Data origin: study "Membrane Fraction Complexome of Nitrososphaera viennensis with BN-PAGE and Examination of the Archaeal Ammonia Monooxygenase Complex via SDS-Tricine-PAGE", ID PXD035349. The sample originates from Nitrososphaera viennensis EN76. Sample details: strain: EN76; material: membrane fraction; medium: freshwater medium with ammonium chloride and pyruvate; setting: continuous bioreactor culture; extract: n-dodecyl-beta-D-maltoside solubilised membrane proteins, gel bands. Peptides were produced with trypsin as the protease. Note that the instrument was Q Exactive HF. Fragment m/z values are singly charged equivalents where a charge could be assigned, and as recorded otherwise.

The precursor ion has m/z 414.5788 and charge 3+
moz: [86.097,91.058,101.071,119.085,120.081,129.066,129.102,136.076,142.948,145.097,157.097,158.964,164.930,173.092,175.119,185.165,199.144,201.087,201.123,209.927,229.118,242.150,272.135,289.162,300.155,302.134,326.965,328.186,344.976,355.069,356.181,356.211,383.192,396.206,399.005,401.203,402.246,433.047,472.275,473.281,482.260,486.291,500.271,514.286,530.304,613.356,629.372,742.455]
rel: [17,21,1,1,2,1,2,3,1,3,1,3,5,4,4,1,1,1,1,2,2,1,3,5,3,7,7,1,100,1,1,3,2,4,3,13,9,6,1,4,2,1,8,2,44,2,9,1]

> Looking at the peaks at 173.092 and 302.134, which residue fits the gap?
Peak-to-peak difference 129.042; matches glutamate (E), residue mass 129.043.

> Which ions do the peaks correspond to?
y1 +R (175.119); y2 +N (289.162); y3 +L (402.246); y4 +A (473.281); y5 +G (530.304); y6 +V (629.372); y7 +L (742.455); b2 +TA (173.092); b3 +E (302.134); b4 +V (401.203); b5 +V (500.271); b6 +L (613.356); y2-NH3 (272.135); b4-H2O (383.192); b5-H2O (482.260); a2 (145.097); a5 (472.275); GA-CO internal (101.071); GA internal (129.066); VG-CO internal (129.102); VG internal (157.097); VV internal (199.144); AE internal (201.087); EV-CO internal (201.123); EV internal (229.118); GAL internal (242.150); AEV internal (300.155); EVV internal (328.186); imm(L/I) (86.097)

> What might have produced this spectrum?
TAEVVLVGALNR [0.99]